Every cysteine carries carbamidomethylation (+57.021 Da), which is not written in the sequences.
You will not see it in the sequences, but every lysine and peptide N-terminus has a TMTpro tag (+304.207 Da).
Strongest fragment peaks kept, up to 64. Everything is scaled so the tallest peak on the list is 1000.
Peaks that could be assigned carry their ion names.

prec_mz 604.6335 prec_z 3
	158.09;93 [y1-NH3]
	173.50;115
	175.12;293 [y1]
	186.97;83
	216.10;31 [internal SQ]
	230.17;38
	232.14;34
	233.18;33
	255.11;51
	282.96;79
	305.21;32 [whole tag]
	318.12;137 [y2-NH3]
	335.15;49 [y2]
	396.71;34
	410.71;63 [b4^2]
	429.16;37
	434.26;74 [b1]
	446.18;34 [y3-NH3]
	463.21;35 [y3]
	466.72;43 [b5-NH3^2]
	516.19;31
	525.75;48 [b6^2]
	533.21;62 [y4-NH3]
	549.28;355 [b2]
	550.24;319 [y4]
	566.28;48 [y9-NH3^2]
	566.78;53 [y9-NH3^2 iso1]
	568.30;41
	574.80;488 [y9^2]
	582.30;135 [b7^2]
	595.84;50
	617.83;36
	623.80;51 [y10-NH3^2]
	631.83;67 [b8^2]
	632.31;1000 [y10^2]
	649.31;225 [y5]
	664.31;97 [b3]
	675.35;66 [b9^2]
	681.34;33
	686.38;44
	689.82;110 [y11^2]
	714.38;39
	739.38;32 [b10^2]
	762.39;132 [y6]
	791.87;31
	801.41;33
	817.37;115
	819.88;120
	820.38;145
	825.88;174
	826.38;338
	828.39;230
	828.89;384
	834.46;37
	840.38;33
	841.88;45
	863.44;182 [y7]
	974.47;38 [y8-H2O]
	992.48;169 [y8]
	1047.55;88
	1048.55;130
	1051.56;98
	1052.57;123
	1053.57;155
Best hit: EDDRETLVSQCR (prob. 0.99)
Modified residues: only the fixed ones
Chemical formula: C66[13C]7H123N21[15N]2O28S
Error: -1.0 ppm
Intensity explained: 60%
Backbone bonds with an ion: 11 of 11
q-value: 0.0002
Neutral mass: 1810.879 Da
Order taken from the database: none

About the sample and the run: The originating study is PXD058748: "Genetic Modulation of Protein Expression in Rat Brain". Organism: Rattus norvegicus. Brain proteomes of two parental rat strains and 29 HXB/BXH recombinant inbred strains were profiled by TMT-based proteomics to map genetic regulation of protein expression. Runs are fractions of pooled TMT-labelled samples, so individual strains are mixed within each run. Sample conditions: material: whole brain. Protease used: trypsin. MS/MS on Orbitrap Fusion, fragmentation by HCD.